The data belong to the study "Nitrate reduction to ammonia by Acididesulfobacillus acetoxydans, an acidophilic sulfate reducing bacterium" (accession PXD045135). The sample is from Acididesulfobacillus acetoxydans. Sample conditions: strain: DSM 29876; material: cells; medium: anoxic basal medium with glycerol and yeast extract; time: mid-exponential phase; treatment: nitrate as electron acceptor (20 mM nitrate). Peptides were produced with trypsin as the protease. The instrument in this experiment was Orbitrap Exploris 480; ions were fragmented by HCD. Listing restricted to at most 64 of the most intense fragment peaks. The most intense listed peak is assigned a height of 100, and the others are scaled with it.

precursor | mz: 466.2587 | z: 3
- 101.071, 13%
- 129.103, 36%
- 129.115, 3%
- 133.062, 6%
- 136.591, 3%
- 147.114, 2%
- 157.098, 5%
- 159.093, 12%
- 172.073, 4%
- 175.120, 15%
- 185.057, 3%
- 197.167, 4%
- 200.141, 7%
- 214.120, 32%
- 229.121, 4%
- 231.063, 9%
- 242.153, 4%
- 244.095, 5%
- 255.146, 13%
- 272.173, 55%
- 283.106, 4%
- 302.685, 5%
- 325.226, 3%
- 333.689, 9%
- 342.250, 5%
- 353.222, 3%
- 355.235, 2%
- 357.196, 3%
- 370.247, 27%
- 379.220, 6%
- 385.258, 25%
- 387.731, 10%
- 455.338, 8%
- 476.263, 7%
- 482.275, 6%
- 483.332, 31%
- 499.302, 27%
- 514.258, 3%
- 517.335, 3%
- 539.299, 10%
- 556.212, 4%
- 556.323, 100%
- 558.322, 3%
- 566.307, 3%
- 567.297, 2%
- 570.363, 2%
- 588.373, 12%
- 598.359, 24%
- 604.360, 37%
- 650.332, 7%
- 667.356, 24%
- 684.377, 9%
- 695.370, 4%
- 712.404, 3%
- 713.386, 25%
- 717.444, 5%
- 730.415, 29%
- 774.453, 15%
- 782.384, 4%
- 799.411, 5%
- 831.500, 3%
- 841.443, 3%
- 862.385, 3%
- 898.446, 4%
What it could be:
1) KAGLLDDQGNLPR (confidence 0.99)
Monoisotopic mass: 1395.7470 Da; Share of listed intensity explained: 63%; Source protein: Guanine/hypoxanthine permease PbuG (DEACI_0278, A0A8S0XD00); Organism: Acididesulfobacillus acetoxydans; Measured neutral mass: 1395.754 Da; Residues whose order the peaks leave open: K1-A2, G3-L4
Peak identities:
- Q immonium, 101.071
- R immonium, 129.115
- y2(2+), 136.591
- int(GN), 172.073
- y1, 175.120
- b2, 200.141
- int(LD), 229.121
- int(DD), 231.063
- int(AGL), 242.153
- int(DQ), 244.095
- y2-17, 255.146
- y2, 272.173
- a4, 342.250
- b4-17, 353.222
- int(AGLL), 355.235
- b7(2+), 357.196
- b4, 370.247
- y3, 385.258
- a5, 455.338
- y4-17, 482.275
- b5, 483.332
- y4, 499.302
- y5-17, 539.299
- y5, 556.323
- a6, 570.363
- b6, 598.359
- y6-17, 667.356
- y6, 684.377
- b7-18, 695.370
- b7, 713.386
- y7-17, 782.384
- y7, 799.411
- b8, 841.443